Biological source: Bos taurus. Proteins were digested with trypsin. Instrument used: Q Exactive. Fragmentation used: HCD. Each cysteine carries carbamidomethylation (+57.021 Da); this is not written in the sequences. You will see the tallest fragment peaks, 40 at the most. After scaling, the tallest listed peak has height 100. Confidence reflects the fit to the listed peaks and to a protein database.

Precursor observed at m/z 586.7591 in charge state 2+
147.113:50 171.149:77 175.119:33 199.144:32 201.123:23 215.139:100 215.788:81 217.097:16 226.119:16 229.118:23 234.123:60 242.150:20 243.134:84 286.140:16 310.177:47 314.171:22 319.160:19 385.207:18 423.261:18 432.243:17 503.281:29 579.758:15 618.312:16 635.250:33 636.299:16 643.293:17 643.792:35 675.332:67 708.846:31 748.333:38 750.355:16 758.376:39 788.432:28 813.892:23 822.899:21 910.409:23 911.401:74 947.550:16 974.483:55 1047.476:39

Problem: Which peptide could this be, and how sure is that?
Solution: NFYLDEEDK
Probability: 99%

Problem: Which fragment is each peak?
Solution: y1 (147.113), y5 (635.250), y6 (748.333), y7 (911.401), a2 (234.123)
Further peaks fit a co-eluting peptide: VVDALGNAIDGK [z=2] - b2 (199.144), b3 (314.171), y3 (319.160), b4 (385.207), y4 (432.243), y5 (503.281)